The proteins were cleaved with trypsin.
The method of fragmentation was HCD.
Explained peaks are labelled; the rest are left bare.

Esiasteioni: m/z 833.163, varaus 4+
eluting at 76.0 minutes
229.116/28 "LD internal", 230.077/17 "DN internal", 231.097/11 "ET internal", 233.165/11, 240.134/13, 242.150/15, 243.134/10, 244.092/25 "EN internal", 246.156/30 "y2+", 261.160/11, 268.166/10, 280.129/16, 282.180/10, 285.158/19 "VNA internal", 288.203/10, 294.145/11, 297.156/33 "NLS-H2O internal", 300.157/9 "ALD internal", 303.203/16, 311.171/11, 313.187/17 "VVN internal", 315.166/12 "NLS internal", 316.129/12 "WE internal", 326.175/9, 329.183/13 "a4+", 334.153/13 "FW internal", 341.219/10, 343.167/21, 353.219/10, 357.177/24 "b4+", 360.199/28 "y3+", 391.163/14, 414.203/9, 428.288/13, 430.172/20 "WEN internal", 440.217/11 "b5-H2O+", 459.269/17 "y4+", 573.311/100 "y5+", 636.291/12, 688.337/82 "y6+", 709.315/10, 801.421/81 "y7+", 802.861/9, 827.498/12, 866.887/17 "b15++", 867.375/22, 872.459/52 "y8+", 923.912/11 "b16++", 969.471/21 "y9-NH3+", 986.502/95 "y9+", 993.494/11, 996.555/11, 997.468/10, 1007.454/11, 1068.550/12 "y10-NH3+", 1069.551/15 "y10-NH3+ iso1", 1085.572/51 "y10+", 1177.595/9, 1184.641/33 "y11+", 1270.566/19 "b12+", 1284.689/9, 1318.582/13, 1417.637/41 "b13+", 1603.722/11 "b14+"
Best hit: VGAETENVFHDAFWENLSVVVNALDNVNAR
Estimated probability: 99%
Other contenders: none
PTMs: none
Elemental formula: C147H221N41O48
Theoretical neutral mass: 3328.6113 Da
Bonds covered: 16 of 29